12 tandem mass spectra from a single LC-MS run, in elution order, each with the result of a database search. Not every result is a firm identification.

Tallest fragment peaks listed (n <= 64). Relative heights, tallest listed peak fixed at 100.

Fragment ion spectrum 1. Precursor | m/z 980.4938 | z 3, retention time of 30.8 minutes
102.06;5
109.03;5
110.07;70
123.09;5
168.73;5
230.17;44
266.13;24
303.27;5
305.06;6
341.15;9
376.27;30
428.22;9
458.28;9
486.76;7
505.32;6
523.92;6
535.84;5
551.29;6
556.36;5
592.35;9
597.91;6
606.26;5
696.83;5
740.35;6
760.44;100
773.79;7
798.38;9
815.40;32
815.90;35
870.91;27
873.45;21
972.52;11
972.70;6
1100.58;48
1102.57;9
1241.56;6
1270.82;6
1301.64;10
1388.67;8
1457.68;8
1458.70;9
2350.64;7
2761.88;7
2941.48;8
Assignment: [TMT6plex]-K[Succinyl]QESAVEAESSHQVPQDPASEK[TMT6plex] - 0.90
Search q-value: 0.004
Fragment annotation:
102.06;5 "immonium E"
109.03;5 "none"
110.07;70 "immonium H"
123.09;5 "none"
168.73;5 "none"
230.17;44 "intact tag"
266.13;24 "int HQ"
303.27;5 "none"
305.06;6 "none"
341.15;9 "int PQD"
376.27;30 "y1"
428.22;9 "b5-18^2"
458.28;9 "b1"
486.76;7 "b6^2"
505.32;6 "y2"
523.92;6 "none"
535.84;5 "none"
551.29;6 "b7^2"
556.36;5 "none"
592.35;9 "y3"
597.91;6 "none"
606.26;5 "none"
696.83;5 "none"
740.35;6 "none"
760.44;100 "y5"
773.79;7 "none"
798.38;9 "none"
815.40;32 "none"
815.90;35 "none"
870.91;27 "b13^2"
873.45;21 "b5"
972.52;11 "b6"
972.70;6 "none"
1100.58;48 "y8"
1102.57;9 "none"
1241.56;6 "none"
1270.82;6 "none"
1301.64;10 "b9"
1388.67;8 "b10"
1457.68;8 "b11-18"
1458.70;9 "none"
2350.64;7 "none"
2761.88;7 "none"
2941.48;8 "none"

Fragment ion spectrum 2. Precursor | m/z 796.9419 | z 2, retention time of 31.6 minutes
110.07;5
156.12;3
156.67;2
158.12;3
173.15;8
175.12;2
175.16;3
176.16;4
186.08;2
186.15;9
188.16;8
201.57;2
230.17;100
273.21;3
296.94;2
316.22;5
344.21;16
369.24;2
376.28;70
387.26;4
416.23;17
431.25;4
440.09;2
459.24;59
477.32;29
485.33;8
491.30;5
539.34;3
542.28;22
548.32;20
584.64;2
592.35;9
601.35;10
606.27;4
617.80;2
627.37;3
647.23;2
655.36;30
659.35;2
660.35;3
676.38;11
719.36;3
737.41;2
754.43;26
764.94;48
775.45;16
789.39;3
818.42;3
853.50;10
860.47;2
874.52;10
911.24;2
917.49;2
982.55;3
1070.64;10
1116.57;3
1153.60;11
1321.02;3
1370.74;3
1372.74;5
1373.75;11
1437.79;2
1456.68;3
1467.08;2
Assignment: [TMT6plex]-NN[Deamidated]M[Oxidation]IVVQGDK[TMT6plex] - 0.99
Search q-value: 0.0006
Fragment annotation:
110.07;5 "none"
156.12;3 "none"
156.67;2 "none"
158.12;3 "none"
173.15;8 "none"
175.12;2 "none"
175.16;3 "none"
176.16;4 "none"
186.08;2 "none"
186.15;9 "none"
188.16;8 "none"
201.57;2 "none"
230.17;100 "intact tag"
273.21;3 "none"
296.94;2 "none"
316.22;5 "a1"
344.21;16 "b1"
369.24;2 "none"
376.28;70 "y1"
387.26;4 "none"
416.23;17 "none"
431.25;4 "a2"
440.09;2 "none"
459.24;59 "b2"
477.32;29 "none"
485.33;8 "none"
491.30;5 "y2"
539.34;3 "none"
542.28;22 "b3-64"
548.32;20 "y3"
584.64;2 "none"
592.35;9 "none"
601.35;10 "none"
606.27;4 "b3"
617.80;2 "none"
627.37;3 "none"
647.23;2 "none"
655.36;30 "b4-64"
659.35;2 "y4-17"
660.35;3 "none"
676.38;11 "y4"
719.36;3 "b4"
737.41;2 "none"
754.43;26 "b5-64"
764.94;48 "parent-64^2"
775.45;16 "y5"
789.39;3 "none"
818.42;3 "b5"
853.50;10 "b6-64"
860.47;2 "none"
874.52;10 "y6"
911.24;2 "none"
917.49;2 "b6"
982.55;3 "none"
1070.64;10 "y8-64"
1116.57;3 "none"
1153.60;11 "b9-64"
1321.02;3 "none"
1370.74;3 "none"
1372.74;5 "none"
1373.75;11 "none"
1437.79;2 "none"
1456.68;3 "none"
1467.08;2 "none"

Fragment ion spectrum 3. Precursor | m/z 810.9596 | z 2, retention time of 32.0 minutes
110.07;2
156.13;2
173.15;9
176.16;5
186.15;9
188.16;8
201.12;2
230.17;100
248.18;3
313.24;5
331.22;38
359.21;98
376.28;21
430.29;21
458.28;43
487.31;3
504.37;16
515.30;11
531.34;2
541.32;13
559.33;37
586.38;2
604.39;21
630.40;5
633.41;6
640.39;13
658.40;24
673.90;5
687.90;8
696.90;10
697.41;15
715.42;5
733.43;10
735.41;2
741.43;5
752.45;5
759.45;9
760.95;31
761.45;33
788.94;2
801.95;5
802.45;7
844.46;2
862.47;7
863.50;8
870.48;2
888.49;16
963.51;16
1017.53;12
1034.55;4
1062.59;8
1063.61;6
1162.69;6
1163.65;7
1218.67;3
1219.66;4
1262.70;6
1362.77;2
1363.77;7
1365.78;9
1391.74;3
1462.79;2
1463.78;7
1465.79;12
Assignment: [TMT6plex]-EVTVTEEK[Succinyl]K[TMT6plex] - 0.90
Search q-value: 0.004
Fragment annotation:
110.07;2 "none"
156.13;2 "none"
173.15;9 "none"
176.16;5 "none"
186.15;9 "none"
188.16;8 "none"
201.12;2 "int VT"
230.17;100 "intact tag"
248.18;3 "none"
313.24;5 "none"
331.22;38 "a1"
359.21;98 "b1"
376.28;21 "y1"
430.29;21 "a2"
458.28;43 "b2"
487.31;3 "none"
504.37;16 "none"
515.30;11 "none"
531.34;2 "a3"
541.32;13 "b3-18"
559.33;37 "b3"
586.38;2 "y2-18"
604.39;21 "y2"
630.40;5 "a4"
633.41;6 "none"
640.39;13 "b4-18"
658.40;24 "b4"
673.90;5 "none"
687.90;8 "none"
696.90;10 "none"
697.41;15 "none"
715.42;5 "y3-18"
733.43;10 "y3"
735.41;2 "none"
741.43;5 "b5-18"
752.45;5 "none"
759.45;9 "b5"
760.95;31 "none"
761.45;33 "none"
788.94;2 "none"
801.95;5 "parent-18^2"
802.45;7 "parent-18^2 iso1"
844.46;2 "y4-18"
862.47;7 "y4"
863.50;8 "none"
870.48;2 "b6-18"
888.49;16 "b6"
963.51;16 "y5"
1017.53;12 "b7"
1034.55;4 "none"
1062.59;8 "y6"
1063.61;6 "none"
1162.69;6 "none"
1163.65;7 "y7"
1218.67;3 "none"
1219.66;4 "none"
1262.70;6 "y8"
1362.77;2 "none"
1363.77;7 "none"
1365.78;9 "none"
1391.74;3 "none"
1462.79;2 "none"
1463.78;7 "none"
1465.79;12 "none"

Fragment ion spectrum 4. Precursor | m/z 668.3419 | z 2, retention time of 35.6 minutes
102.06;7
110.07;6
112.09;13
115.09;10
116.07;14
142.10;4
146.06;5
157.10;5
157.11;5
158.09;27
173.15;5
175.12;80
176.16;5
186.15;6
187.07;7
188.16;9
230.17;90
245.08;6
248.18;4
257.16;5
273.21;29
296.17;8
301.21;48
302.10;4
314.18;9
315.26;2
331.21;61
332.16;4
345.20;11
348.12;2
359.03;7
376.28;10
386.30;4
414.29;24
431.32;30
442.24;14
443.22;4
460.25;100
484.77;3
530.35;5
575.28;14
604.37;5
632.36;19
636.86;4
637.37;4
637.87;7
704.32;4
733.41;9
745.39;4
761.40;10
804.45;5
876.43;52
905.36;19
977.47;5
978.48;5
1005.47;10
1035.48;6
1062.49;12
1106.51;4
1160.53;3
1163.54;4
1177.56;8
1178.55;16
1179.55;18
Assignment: [TMT6plex]-ALW[Dioxidation]EDEGVR - 0.90
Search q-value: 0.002
Fragment annotation:
102.06;7 "immonium E"
110.07;6 "none"
112.09;13 "immonium R-17"
115.09;10 "none"
116.07;14 "none"
142.10;4 "none"
146.06;5 "none"
157.10;5 "int GV"
157.11;5 "y1-18"
158.09;27 "y1-17"
173.15;5 "none"
175.12;80 "y1"
176.16;5 "none"
186.15;6 "none"
187.07;7 "int EG"
188.16;9 "none"
230.17;90 "intact tag"
245.08;6 "int ED"
248.18;4 "none"
257.16;5 "y2-17"
273.21;29 "a1"
296.17;8 "none"
301.21;48 "b1"
302.10;4 "int DEG"
314.18;9 "y3-17"
315.26;2 "none"
331.21;61 "y3"
332.16;4 "int LW[Dioxidation]"
345.20;11 "none"
348.12;2 "int W[Dioxidation]E"
359.03;7 "none"
376.28;10 "none"
386.30;4 "a2"
414.29;24 "b2"
431.32;30 "none"
442.24;14 "y4-18"
443.22;4 "y4-17"
460.25;100 "y4"
484.77;3 "none"
530.35;5 "none"
575.28;14 "y5"
604.37;5 "a3"
632.36;19 "b3"
636.86;4 "none"
637.37;4 "none"
637.87;7 "none"
704.32;4 "y6"
733.41;9 "a4"
745.39;4 "none"
761.40;10 "b4"
804.45;5 "none"
876.43;52 "b5"
905.36;19 "y7-17"
977.47;5 "a6"
978.48;5 "a6 iso1"
1005.47;10 "b6"
1035.48;6 "y8"
1062.49;12 "b7"
1106.51;4 "none"
1160.53;3 "none"
1163.54;4 "none"
1177.56;8 "none"
1178.55;16 "none"
1179.55;18 "none"

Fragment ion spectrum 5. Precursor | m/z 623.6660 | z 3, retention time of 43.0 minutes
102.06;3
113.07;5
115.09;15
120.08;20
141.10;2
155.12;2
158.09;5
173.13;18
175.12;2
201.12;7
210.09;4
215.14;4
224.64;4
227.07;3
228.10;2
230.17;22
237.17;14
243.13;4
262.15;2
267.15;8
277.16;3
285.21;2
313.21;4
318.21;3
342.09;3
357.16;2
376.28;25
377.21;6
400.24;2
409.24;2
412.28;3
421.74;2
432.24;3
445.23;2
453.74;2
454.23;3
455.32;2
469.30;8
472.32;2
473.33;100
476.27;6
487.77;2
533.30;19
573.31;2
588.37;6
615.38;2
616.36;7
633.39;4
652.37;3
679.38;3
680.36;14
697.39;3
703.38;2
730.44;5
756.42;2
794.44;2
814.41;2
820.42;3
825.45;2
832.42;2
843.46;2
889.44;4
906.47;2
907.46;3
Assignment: [TMT6plex]-M[Oxidation]VGFRSLEDDPK[TMT6plex] picked at isotope +1 - 0.90
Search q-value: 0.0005
Fragment annotation:
102.06;3 "immonium E"
113.07;5 "none"
115.09;15 "none"
120.08;20 "immonium F"
141.10;2 "none"
155.12;2 "none"
158.09;5 "none"
173.13;18 "int SL-28"
175.12;2 "none"
201.12;7 "int SL"
210.09;4 "none"
215.14;4 "int LE-28"
224.64;4 "none"
227.07;3 "none"
228.10;2 "none"
230.17;22 "intact tag"
237.17;14 "y2^2"
243.13;4 "int LE"
262.15;2 "none"
267.15;8 "none"
277.16;3 "none"
285.21;2 "none"
313.21;4 "none"
318.21;3 "none"
342.09;3 "none"
357.16;2 "none"
376.28;25 "y1"
377.21;6 "b1"
400.24;2 "none"
409.24;2 "none"
412.28;3 "b2-64"
421.74;2 "none"
432.24;3 "none"
445.23;2 "none"
453.74;2 "b6-17^2"
454.23;3 "none"
455.32;2 "y2-18"
469.30;8 "b3-64"
472.32;2 "none"
473.33;100 "y2"
476.27;6 "b2"
487.77;2 "none"
533.30;19 "b3"
573.31;2 "none"
588.37;6 "none"
615.38;2 "none"
616.36;7 "b4-64"
633.39;4 "none"
652.37;3 "a4"
679.38;3 "none"
680.36;14 "b4"
697.39;3 "none"
703.38;2 "y4"
730.44;5 "none"
756.42;2 "none"
794.44;2 "none"
814.41;2 "y5-18"
820.42;3 "none"
825.45;2 "none"
832.42;2 "y5"
843.46;2 "none"
889.44;4 "none"
906.47;2 "b6-17"
907.46;3 "none"

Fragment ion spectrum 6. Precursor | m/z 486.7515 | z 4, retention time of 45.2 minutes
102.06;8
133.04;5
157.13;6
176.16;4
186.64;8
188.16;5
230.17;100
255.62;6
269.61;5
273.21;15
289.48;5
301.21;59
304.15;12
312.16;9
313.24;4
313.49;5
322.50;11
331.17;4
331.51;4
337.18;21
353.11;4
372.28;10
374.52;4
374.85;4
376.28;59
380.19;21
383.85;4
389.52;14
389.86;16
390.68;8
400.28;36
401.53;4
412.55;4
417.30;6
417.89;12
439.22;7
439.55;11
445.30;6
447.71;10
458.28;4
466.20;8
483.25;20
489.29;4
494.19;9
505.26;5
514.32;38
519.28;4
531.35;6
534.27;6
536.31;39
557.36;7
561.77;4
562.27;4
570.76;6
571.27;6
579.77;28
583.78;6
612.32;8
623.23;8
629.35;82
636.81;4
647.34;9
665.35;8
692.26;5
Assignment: [TMT6plex]-AVNDLGTVEIEC[Carbamidomethyl]K[TMT6plex] + a calcium ion in place of two protons (+37.947 Da) (site open) - 0.90
Fragment annotation:
102.06;8 "immonium E"
133.04;5 "immonium C(cam)"
157.13;6 "none"
176.16;4 "none"
186.64;8 "none"
188.16;5 "none"
230.17;100 "intact tag"
255.62;6 "none"
269.61;5 "none"
273.21;15 "a1"
289.48;5 "none"
301.21;59 "b1"
304.15;12 "none"
312.16;9 "none"
313.24;4 "none"
313.49;5 "none"
322.50;11 "none"
331.17;4 "none"
331.51;4 "none"
337.18;21 "none"
353.11;4 "none"
372.28;10 "a2"
374.52;4 "none"
374.85;4 "none"
376.28;59 "y1"
380.19;21 "none"
383.85;4 "none"
389.52;14 "none"
389.86;16 "none"
390.68;8 "none"
400.28;36 "b2"
401.53;4 "none"
412.55;4 "none"
417.30;6 "none"
417.89;12 "none"
439.22;7 "none"
439.55;11 "none"
445.30;6 "none"
447.71;10 "none"
458.28;4 "none"
466.20;8 "none"
483.25;20 "none"
489.29;4 "none"
494.19;9 "none"
505.26;5 "none"
514.32;38 "b3"
519.28;4 "y2-17"
531.35;6 "none"
534.27;6 "none"
536.31;39 "y2"
557.36;7 "none"
561.77;4 "none"
562.27;4 "none"
570.76;6 "none"
571.27;6 "none"
579.77;28 "none"
583.78;6 "none"
612.32;8 "b4-17"
623.23;8 "none"
629.35;82 "b4"
636.81;4 "none"
647.34;9 "none"
665.35;8 "none"
692.26;5 "none"

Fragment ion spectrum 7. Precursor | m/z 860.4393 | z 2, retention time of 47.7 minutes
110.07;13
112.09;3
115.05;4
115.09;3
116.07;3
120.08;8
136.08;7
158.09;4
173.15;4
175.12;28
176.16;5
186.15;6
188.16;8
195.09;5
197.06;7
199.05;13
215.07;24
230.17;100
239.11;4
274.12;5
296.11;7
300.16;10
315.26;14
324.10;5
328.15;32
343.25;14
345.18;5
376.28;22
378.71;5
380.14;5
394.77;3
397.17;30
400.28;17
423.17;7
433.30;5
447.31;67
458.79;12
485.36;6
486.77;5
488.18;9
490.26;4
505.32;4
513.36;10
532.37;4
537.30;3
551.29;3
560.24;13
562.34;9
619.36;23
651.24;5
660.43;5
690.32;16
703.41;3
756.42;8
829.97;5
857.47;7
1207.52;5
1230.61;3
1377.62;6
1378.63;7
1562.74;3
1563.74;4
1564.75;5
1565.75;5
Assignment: [TMT6plex]-IGIFS[Dehydrated]ENEEVTDR - 0.50 or [TMT6plex]-IGIFSE[Dehydrated]NEEVTDR - 0.25 or [TMT6plex]-IGIFSENE[Dehydrated]EVTDR - 0.05
Fragment annotation, assuming the first:
110.07;13 "none"
112.09;3 "immonium R-17"
115.05;4 "none"
115.09;3 "none"
116.07;3 "none"
120.08;8 "immonium F"
136.08;7 "none"
158.09;4 "y1-17"
173.15;4 "none"
175.12;28 "y1"
176.16;5 "none"
186.15;6 "none"
188.16;8 "none"
195.09;5 "none"
197.06;7 "none"
199.05;13 "none"
215.07;24 "none"
230.17;100 "intact tag"
239.11;4 "none"
274.12;5 "none"
296.11;7 "none"
300.16;10 "none"
315.26;14 "a1"
324.10;5 "none"
328.15;32 "none"
343.25;14 "b1"
345.18;5 "none"
376.28;22 "none"
378.71;5 "none"
380.14;5 "none"
394.77;3 "none"
397.17;30 "none"
400.28;17 "b2"
423.17;7 "none"
433.30;5 "none"
447.31;67 "none"
458.79;12 "none"
485.36;6 "a3"
486.77;5 "none"
488.18;9 "none"
490.26;4 "y4"
505.32;4 "none"
513.36;10 "b3"
532.37;4 "none"
537.30;3 "none"
551.29;3 "none"
560.24;13 "none"
562.34;9 "none"
619.36;23 "none"
651.24;5 "none"
660.43;5 "b4"
690.32;16 "none"
703.41;3 "none"
756.42;8 "none"
829.97;5 "none"
857.47;7 "none"
1207.52;5 "y10"
1230.61;3 "b9"
1377.62;6 "y12"
1378.63;7 "y12 iso1"
1562.74;3 "none"
1563.74;4 "none"
1564.75;5 "none"
1565.75;5 "none"

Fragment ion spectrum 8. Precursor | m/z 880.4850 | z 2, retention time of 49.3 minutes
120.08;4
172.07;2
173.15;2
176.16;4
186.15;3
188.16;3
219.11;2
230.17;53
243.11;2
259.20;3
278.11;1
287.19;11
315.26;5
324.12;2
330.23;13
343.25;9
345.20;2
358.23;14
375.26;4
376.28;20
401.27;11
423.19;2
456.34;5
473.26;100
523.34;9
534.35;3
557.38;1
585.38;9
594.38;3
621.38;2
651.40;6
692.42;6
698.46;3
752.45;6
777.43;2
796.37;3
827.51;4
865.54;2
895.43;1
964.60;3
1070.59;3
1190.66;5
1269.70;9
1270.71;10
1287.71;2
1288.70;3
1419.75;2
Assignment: [TMT6plex]-GADPED[Dehydrated]VITGAFK[TMT6plex] - 0.75 or [TMT6plex]-GADPE[Dehydrated]DVITGAFK[TMT6plex] - 0.15
Fragment annotation, assuming the first:
120.08;4 "immonium F"
172.07;2 "none"
173.15;2 "none"
176.16;4 "none"
186.15;3 "none"
188.16;3 "none"
219.11;2 "none"
230.17;53 "intact tag"
243.11;2 "none"
259.20;3 "a1"
278.11;1 "none"
287.19;11 "b1"
315.26;5 "none"
324.12;2 "int PED[Dehydrated]"
330.23;13 "a2"
343.25;9 "none"
345.20;2 "none"
358.23;14 "b2"
375.26;4 "none"
376.28;20 "y1"
401.27;11 "none"
423.19;2 "int PED[Dehydrated]V"
456.34;5 "none"
473.26;100 "b3"
523.34;9 "y2"
534.35;3 "none"
557.38;1 "none"
585.38;9 "none"
594.38;3 "y3"
621.38;2 "none"
651.40;6 "y4"
692.42;6 "none"
698.46;3 "none"
752.45;6 "y5"
777.43;2 "none"
796.37;3 "b6"
827.51;4 "none"
865.54;2 "y6"
895.43;1 "b7"
964.60;3 "y7"
1070.59;3 "none"
1190.66;5 "y9"
1269.70;9 "y10-18"
1270.71;10 "y10-18 iso1"
1287.71;2 "y10"
1288.70;3 "y10 iso1"
1419.75;2 "none"

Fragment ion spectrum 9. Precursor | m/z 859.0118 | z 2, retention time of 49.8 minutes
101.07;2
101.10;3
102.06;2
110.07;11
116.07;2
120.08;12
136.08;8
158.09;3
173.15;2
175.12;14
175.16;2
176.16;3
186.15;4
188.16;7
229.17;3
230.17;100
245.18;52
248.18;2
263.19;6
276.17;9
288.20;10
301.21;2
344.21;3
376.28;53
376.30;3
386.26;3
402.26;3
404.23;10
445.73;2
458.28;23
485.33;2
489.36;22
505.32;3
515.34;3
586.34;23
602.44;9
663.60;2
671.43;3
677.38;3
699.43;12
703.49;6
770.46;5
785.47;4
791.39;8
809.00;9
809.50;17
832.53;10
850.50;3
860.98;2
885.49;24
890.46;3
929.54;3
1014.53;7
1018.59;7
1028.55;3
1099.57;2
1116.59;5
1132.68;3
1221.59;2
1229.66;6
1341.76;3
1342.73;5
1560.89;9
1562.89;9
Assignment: [TMT6plex]-K[Succinyl]QLADETLLK[TMT6plex] - 0.90
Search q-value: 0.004
Fragment annotation:
101.07;2 "immonium Q"
101.10;3 "none"
102.06;2 "immonium E"
110.07;11 "none"
116.07;2 "none"
120.08;12 "none"
136.08;8 "none"
158.09;3 "none"
173.15;2 "none"
175.12;14 "none"
175.16;2 "none"
176.16;3 "none"
186.15;4 "none"
188.16;7 "none"
229.17;3 "none"
230.17;100 "intact tag"
245.18;52 "none"
248.18;2 "none"
263.19;6 "none"
276.17;9 "none"
288.20;10 "none"
301.21;2 "none"
344.21;3 "none"
376.28;53 "y1"
376.30;3 "none"
386.26;3 "none"
402.26;3 "none"
404.23;10 "none"
445.73;2 "none"
458.28;23 "b1"
485.33;2 "none"
489.36;22 "y2"
505.32;3 "none"
515.34;3 "none"
586.34;23 "b2"
602.44;9 "y3"
663.60;2 "none"
671.43;3 "a3"
677.38;3 "none"
699.43;12 "b3"
703.49;6 "y4"
770.46;5 "b4"
785.47;4 "none"
791.39;8 "none"
809.00;9 "none"
809.50;17 "none"
832.53;10 "y5"
850.50;3 "parent-17^2"
860.98;2 "none"
885.49;24 "b5"
890.46;3 "none"
929.54;3 "none"
1014.53;7 "b6"
1018.59;7 "y7"
1028.55;3 "none"
1099.57;2 "none"
1116.59;5 "none"
1132.68;3 "none"
1221.59;2 "none"
1229.66;6 "none"
1341.76;3 "b9"
1342.73;5 "none"
1560.89;9 "none"
1562.89;9 "none"

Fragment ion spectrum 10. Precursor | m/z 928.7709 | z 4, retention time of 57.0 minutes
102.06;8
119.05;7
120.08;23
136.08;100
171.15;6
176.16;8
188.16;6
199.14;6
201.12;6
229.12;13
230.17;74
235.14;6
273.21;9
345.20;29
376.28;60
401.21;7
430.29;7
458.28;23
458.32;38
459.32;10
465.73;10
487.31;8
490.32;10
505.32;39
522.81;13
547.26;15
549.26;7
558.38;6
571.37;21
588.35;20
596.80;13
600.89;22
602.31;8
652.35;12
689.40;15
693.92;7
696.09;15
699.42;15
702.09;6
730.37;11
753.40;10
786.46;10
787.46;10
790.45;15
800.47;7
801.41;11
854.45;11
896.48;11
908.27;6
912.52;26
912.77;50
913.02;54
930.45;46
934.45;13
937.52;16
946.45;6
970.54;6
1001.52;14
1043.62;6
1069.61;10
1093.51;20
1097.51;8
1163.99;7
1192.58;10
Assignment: [TMT6plex]-DLLQTELSGFLDVQK[TMT6plex]DADAVDK[TMT6plex]VM[Oxidation]K[TMT6plex] picked at isotope +1 - 0.50 or [TMT6plex]-DLLQTELSGFLDVQ[Deamidated]K[TMT6plex]DADAVDK[TMT6plex]VM[Oxidation]K[TMT6plex] - 0.30
Fragment annotation, assuming the first:
102.06;8 "immonium E"
119.05;7 "none"
120.08;23 "immonium F"
136.08;100 "none"
171.15;6 "none"
176.16;8 "none"
188.16;6 "none"
199.14;6 "none"
201.12;6 "none"
229.12;13 "none"
230.17;74 "intact tag"
235.14;6 "none"
273.21;9 "none"
345.20;29 "b1"
376.28;60 "y1"
401.21;7 "none"
430.29;7 "a2"
458.28;23 "b2"
458.32;38 "y4-64^2"
459.32;10 "y2-64"
465.73;10 "none"
487.31;8 "none"
490.32;10 "y4^2"
505.32;39 "none"
522.81;13 "none"
547.26;15 "none"
549.26;7 "none"
558.38;6 "y3-64"
571.37;21 "b3"
588.35;20 "none"
596.80;13 "none"
600.89;22 "none"
602.31;8 "none"
652.35;12 "none"
689.40;15 "none"
693.92;7 "none"
696.09;15 "none"
699.42;15 "b4"
702.09;6 "none"
730.37;11 "none"
753.40;10 "none"
786.46;10 "none"
787.46;10 "none"
790.45;15 "none"
800.47;7 "b5"
801.41;11 "none"
854.45;11 "none"
896.48;11 "none"
908.27;6 "none"
912.52;26 "parent-64^4"
912.77;50 "parent-64^4 iso1"
913.02;54 "parent-64^4 iso2"
930.45;46 "none"
934.45;13 "none"
937.52;16 "none"
946.45;6 "none"
970.54;6 "none"
1001.52;14 "none"
1043.62;6 "none"
1069.61;10 "none"
1093.51;20 "none"
1097.51;8 "none"
1163.99;7 "none"
1192.58;10 "none"

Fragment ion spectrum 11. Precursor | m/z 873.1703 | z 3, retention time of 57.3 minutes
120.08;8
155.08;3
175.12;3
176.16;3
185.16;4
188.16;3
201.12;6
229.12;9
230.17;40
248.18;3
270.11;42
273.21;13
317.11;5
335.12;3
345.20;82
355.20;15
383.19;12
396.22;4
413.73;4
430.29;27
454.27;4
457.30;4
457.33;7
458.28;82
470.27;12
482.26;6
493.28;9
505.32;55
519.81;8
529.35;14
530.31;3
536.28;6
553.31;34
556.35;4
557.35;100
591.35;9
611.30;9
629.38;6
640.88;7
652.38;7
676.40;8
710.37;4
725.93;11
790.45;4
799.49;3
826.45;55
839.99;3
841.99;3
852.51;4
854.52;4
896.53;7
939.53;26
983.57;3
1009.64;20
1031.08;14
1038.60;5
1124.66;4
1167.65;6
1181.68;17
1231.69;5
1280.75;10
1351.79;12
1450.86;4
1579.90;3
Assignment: [TMT6plex]-DIVPGDIVEVAVGDK[TMT6plex]VPAD[Dehydrated]IR - 0.45 or [TMT6plex]-DIVPGDIVEVAVGDK[TMT6plex]VPAD[Dehydrated]LR - 0.45
Fragment annotation, assuming the first:
120.08;8 "none"
155.08;3 "int PG"
175.12;3 "y1"
176.16;3 "none"
185.16;4 "none"
188.16;3 "none"
201.12;6 "int DI-28"
229.12;9 "int DI"
230.17;40 "intact tag"
248.18;3 "none"
270.11;42 "int PGD"
273.21;13 "none"
317.11;5 "none"
335.12;3 "none"
345.20;82 "b1"
355.20;15 "none"
383.19;12 "int PGDI"
396.22;4 "none"
413.73;4 "none"
430.29;27 "a2"
454.27;4 "none"
457.30;4 "none"
457.33;7 "int K[TMT6plex]V"
458.28;82 "b2"
470.27;12 "none"
482.26;6 "int PGDIV"
493.28;9 "none"
505.32;55 "y7^2"
519.81;8 "none"
529.35;14 "a3"
530.31;3 "int GDK[TMT6plex]"
536.28;6 "y5-17"
553.31;34 "y5"
556.35;4 "none"
557.35;100 "b3"
591.35;9 "y9^2"
611.30;9 "int PGDIVE"
629.38;6 "int VGDK[TMT6plex]"
640.88;7 "y10^2"
652.38;7 "y6"
676.40;8 "y11^2"
710.37;4 "none"
725.93;11 "y12^2"
790.45;4 "y13^2"
799.49;3 "none"
826.45;55 "b6"
839.99;3 "y14^2"
841.99;3 "none"
852.51;4 "none"
854.52;4 "none"
896.53;7 "y15^2"
939.53;26 "b7"
983.57;3 "b15^2"
1009.64;20 "y7"
1031.08;14 "y18^2"
1038.60;5 "b8"
1124.66;4 "y8"
1167.65;6 "b9"
1181.68;17 "y9"
1231.69;5 "none"
1280.75;10 "y10"
1351.79;12 "y11"
1450.86;4 "y12"
1579.90;3 "y13"

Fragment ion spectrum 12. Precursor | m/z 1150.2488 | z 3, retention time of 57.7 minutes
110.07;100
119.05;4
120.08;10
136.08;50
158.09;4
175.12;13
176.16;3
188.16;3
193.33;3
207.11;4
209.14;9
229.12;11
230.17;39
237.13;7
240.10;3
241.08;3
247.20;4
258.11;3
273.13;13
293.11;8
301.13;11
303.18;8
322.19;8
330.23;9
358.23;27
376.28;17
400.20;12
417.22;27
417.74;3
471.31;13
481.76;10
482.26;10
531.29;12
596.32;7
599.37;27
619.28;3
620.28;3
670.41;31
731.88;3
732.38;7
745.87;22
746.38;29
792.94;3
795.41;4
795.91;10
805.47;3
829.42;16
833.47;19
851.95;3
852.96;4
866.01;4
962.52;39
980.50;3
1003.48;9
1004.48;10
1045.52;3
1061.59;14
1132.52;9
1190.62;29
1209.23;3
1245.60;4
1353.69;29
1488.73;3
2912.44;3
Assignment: [TMT6plex]-QLQAYEVEYHVLQEELIESSPLSDNQR picked at isotope +2 - 0.98
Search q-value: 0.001
Fragment annotation:
110.07;100 "immonium H"
119.05;4 "none"
120.08;10 "none"
136.08;50 "immonium Y"
158.09;4 "y1-17"
175.12;13 "y1"
176.16;3 "none"
188.16;3 "none"
193.33;3 "none"
207.11;4 "none"
209.14;9 "int HV-28"
229.12;11 "int EV"
230.17;39 "intact tag"
237.13;7 "int HV"
240.10;3 "int QE-18"
241.08;3 "none"
247.20;4 "none"
258.11;3 "int QE"
273.13;13 "int YH-28"
293.11;8 "int YE"
301.13;11 "int YH"
303.18;8 "y2"
322.19;8 "none"
330.23;9 "a1"
358.23;27 "b1"
376.28;17 "none"
400.20;12 "y3-17"
417.22;27 "y3"
417.74;3 "none"
471.31;13 "b2"
481.76;10 "none"
482.26;10 "none"
531.29;12 "none"
596.32;7 "none"
599.37;27 "b3"
619.28;3 "y5"
620.28;3 "y5 iso1"
670.41;31 "b4"
731.88;3 "none"
732.38;7 "none"
745.87;22 "b10^2"
746.38;29 "b10^2 iso1"
792.94;3 "none"
795.41;4 "b11^2"
795.91;10 "b11^2 iso1"
805.47;3 "a5"
829.42;16 "y7"
833.47;19 "b5"
851.95;3 "b12^2"
852.96;4 "none"
866.01;4 "none"
962.52;39 "b6"
980.50;3 "b14^2"
1003.48;9 "y9"
1004.48;10 "y9 iso1"
1045.52;3 "none"
1061.59;14 "b7"
1132.52;9 "y10"
1190.62;29 "b8"
1209.23;3 "none"
1245.60;4 "y11"
1353.69;29 "b9"
1488.73;3 "y25^2"
2912.44;3 "none"

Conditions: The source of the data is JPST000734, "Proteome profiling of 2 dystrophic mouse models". Sample organism: Mus musculus. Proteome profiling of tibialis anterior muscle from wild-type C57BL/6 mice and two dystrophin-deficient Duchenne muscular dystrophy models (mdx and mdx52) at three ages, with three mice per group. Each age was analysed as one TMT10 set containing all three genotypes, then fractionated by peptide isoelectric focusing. Recorded for this sample: strain: C57BL/6 background; material: tibialis anterior muscle; health: mixed: healthy and Duchenne muscular dystrophy models; time: 80 weeks of age; multiplexed genotypes: wild type, mdx, mdx52 (3 mice each); fraction: IEF fraction 26. Protease used: trypsin. Tandem mass spectra were obtained on Q Exactive by means of HCD fragmentation.